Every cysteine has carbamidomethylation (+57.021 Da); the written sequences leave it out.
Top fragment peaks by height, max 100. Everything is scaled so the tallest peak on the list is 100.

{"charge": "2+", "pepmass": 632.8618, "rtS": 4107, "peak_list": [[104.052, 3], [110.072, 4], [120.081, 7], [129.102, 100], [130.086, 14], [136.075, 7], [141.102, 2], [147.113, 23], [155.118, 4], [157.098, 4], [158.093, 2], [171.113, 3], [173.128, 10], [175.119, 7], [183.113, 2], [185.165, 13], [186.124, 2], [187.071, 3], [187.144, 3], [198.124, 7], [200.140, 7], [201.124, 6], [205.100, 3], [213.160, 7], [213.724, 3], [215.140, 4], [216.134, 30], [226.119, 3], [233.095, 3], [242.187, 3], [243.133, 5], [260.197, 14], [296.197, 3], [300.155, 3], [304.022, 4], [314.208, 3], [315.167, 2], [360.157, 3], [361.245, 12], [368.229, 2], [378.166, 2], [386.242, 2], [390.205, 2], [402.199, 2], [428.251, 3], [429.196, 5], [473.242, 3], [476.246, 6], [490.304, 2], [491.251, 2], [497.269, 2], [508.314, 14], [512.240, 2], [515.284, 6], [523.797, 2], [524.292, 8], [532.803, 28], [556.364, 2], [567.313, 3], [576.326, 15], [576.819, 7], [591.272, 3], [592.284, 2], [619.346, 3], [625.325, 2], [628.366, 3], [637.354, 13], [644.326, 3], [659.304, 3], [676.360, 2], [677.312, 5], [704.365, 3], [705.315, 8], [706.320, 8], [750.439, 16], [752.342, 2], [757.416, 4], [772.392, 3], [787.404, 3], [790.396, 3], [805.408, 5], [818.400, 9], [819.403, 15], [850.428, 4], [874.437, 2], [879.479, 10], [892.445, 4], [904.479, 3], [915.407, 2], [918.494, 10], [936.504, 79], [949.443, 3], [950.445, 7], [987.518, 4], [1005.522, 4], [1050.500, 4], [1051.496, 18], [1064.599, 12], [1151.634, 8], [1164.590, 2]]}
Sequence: LSKGEIEFTLK
Certainty: 99%
Alternative assignments: none in contention
Modifications: none
Chemical formula: C58H97N13O18
Calculated monoisotopic mass: 1263.7075 Da
Mass error: +1.3 ppm
Explained intensity: 67%
Interpreted peaks:
ion	m/z
F immonium	120.081
y1-18	129.102
y1-17	130.086
y1	147.113
a2	173.128
b2-18	183.113
KG internal	186.124
GE internal	187.071
TL-28 internal	187.144
SK-18 internal	198.124
b2	201.124
TL internal	215.140
SK internal	216.134
y2-18	242.187
EI internal	243.133
y2	260.197
GEI internal	300.155
KGE internal	315.167
EFT-18 internal	360.157
y3	361.245
b4-18	368.229
EFT internal	378.166
b4	386.242
IEF internal	390.205
SKGE internal	402.199
KGEI internal	428.251
GEIE internal	429.196
y4-18	490.304
IEFT internal	491.251
b5-18	497.269
y4	508.314
b5	515.284
y9-18^2	523.797
y9-17^2	524.292
y9^2	532.803
y10-18^2	567.313
y5-18	619.346
b6	628.366
y5	637.354
y6	750.439
b7	757.416
y7	879.479
b8	904.479
y8-18	918.494
y8	936.504
b9-18	987.518
b9	1005.522
y9	1064.599
y10	1151.634
Likely interfering peptide: VLTMLNDTAER, charge 2, m/z 631.82; its peaks: y1 175.119, b2 213.160, b3 314.208, y4 476.246, y5 591.272, y6 705.315, b7 787.404, y7 818.400, y8 949.443

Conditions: The biological source of the sample is Helicobacter cinaedi CCUG 18818 = ATCC BAA-847. Peptides were produced with trypsin as the protease. Analysis was carried out on Q Exactive HF.